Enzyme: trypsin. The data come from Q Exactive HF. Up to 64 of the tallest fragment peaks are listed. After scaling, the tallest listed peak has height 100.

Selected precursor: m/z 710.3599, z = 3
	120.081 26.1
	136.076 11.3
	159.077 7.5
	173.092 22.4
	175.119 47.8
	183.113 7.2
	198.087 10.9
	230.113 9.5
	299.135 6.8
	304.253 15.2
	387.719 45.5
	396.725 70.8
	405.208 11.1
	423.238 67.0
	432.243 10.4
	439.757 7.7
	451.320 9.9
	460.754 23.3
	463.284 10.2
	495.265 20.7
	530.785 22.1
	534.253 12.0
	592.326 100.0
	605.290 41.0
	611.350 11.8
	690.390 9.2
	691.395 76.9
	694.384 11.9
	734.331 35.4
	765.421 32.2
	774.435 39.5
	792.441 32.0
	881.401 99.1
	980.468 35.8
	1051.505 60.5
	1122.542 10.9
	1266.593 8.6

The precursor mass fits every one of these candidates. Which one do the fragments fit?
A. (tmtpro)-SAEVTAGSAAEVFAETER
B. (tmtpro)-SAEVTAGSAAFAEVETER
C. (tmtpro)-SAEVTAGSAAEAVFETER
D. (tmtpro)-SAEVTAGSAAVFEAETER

D, (tmtpro)-SAEVTAGSAAVFEAETER.

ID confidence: 0.99
Ion assignments: immonium F (120.081); int. SA (159.077); int. TA (173.092); y1+ (175.119); int. TAG (230.113); y3+ (405.208); b2+ (463.284); y4+ (534.253); b3+ (592.326); y5+ (605.290); b4+ (691.395); y6+ (734.331); b5-H2O+ (774.435); b5+ (792.441); y7+ (881.401); y8+ (980.468); y9+ (1051.505); y10+ (1122.542); y12+ (1266.593)